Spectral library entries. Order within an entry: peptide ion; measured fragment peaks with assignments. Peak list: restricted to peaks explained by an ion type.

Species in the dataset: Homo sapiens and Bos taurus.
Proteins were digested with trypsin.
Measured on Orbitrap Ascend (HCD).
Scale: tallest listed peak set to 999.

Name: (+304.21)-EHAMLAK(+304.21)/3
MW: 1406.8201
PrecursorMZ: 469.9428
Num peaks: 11
286.16 784 b2^2
305.21 427 cleaved tag
321.68 852 b3^2
387.20 257 b4^2
406.26 103 a1
434.25 328 b1
451.32 999 y1
522.35 534 y2
571.31 180 b2
635.43 253 y3
642.35 115 b3
Assignment confidence: 99%

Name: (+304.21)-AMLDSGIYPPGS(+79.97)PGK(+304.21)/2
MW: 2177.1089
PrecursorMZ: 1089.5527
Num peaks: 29
305.21 168 cleaved tag
348.25 82 a1
376.25 166 b1
451.32 212 y1
507.29 156 b2
508.34 50 y2
605.39 618 y3
620.37 132 b3
674.41 91 y4-H3PO4
731.43 93 y5-H3PO4
735.40 366 b4
822.43 104 b5
828.48 136 y6-H3PO4
861.44 61 b6-H2O
879.45 321 b6
925.53 999 y7-H3PO4
964.54 150 a7
992.53 531 b7
1023.51 328 y7
1040.56 987 precursor-H3PO4^2
1080.55 35 precursor-H2O^2
1127.60 111 a8
1137.58 44 b8-H2O
1155.59 942 b8
1186.57 46 y8
1252.65 60 b9
1345.73 67 y11-H3PO4
1460.75 38 y12-H3PO4
1475.74 128 b12-H3PO4
Assignment confidence: 99%

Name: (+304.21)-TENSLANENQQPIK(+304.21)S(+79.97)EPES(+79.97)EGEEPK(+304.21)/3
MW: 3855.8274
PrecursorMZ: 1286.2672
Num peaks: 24
305.21 226 cleaved tag
406.26 138 b1
451.32 143 y1
535.30 96 b2
548.37 999 y2
649.34 138 b3
659.40 93 y3-H2O
736.37 139 b4
849.45 170 b5
863.47 269 y5
920.50 189 b6
1034.53 106 b7
1061.53 99 y7-H3PO4
1088.59 229 b14^2
1113.55 206 y14-H3PO4^2
1163.56 93 b15-NH3^2
1187.62 275 b16-H3PO4^2
1253.63 440 precursor-H3PO4^3
1277.60 266 b9
1385.61 114 y9
1405.68 129 b10
1516.71 162 b11-NH3
1533.73 465 b11
1743.87 121 b13
Assignment confidence: 99%

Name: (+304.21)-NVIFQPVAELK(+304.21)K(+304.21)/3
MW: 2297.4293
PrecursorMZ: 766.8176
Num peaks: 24
305.21 342 cleaved tag
419.25 445 b1
451.32 678 y1
490.32 138 a2
498.85 253 y3^2
518.32 687 b2
563.37 172 y4^2
598.89 171 y5^2
631.40 764 b3
696.96 778 y7^2
752.47 222 y8-NH3^2
760.81 142 precursor-H2O^3
761.13 415 precursor-NH3^3
778.48 572 b4
834.51 271 y9^2
891.05 189 y10^2
906.52 999 b5
924.56 301 b11^2
1102.65 159 b7
1125.73 172 y4
1196.78 239 y5
1295.87 112 y6
1392.92 503 y7
1668.02 187 y9
Assignment confidence: 90%

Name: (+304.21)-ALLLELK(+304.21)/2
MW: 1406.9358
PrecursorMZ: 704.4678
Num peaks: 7
451.32 999 y1
489.33 508 b2
564.40 401 y2
602.41 428 b3
693.44 529 y3
715.50 527 b4
844.53 437 b5
Assignment confidence: 98%

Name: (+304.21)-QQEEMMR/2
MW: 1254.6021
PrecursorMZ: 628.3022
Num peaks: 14
158.09 160 y1-NH3
175.12 999 y1
289.13 235 y2-NH3
433.27 258 b1
437.19 441 y3
533.32 93 a2
566.23 306 y4
619.30 195 precursor-H2O^2
619.80 264 precursor-NH3^2
690.37 350 b3
819.40 588 b4
823.33 187 y6
950.45 361 b5
1081.49 285 b6
Assignment confidence: 99%